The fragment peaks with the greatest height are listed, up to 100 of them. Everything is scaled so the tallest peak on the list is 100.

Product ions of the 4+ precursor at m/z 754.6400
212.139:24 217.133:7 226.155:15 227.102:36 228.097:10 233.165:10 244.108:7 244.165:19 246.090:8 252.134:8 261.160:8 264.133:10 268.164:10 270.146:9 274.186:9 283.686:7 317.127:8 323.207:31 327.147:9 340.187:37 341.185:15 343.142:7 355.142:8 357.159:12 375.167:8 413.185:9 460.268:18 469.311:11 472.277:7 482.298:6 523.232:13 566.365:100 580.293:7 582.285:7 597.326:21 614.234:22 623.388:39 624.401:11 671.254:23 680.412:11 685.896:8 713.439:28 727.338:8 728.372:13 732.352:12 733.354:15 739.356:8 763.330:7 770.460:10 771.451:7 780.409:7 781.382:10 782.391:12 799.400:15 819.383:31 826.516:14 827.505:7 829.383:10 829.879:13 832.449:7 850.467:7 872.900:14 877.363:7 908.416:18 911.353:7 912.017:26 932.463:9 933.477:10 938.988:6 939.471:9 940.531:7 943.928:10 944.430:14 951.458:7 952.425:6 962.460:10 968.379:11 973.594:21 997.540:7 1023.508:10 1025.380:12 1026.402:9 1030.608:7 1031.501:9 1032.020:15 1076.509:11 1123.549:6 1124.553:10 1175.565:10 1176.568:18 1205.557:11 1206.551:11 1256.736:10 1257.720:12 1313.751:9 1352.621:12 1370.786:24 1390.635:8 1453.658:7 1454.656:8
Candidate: [+43.0058]-KTHTC[+57.0215]PPC[+57.0215]PAPELLGGPSVFLFPPKPK
Probability: 90%
Elemental formula: C139H215N35O36S2
Mass error: -6.7 ppm
Bonds covered: 10 of 26
Precursor neutral mass: 3014.531 Da
Residues the ladder does not order: K1-A10, P11-L14, P17-V19, P24-K25, P26-K27
Interpreted peaks: 566.365 = y5, 340.187 = internal PEL, 323.207 = internal PPK, 713.439 = y6, 912.017 = y17 2+, 1370.786 = y13, 973.594 = y8, 244.165 = y2, 226.155 = y2-H2O, 826.516 = y7, 523.232 = internal PPC[+57.0215]PA, 469.311 = y4, 1256.736 = y11, 1313.751 = y12, 327.147 = b5-H2O 2+, 355.142 = internal C[+57.0215]PP, 685.896 = y13 2+, 283.686 = y5 2+

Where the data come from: The sample was prepared from Homo sapiens. The sample: material: serum antibodies; extract: desmoglein affinity column unbound fraction; method: LC-MS/MS, Q Exactive Plus. Ion dissociation was performed by HCD.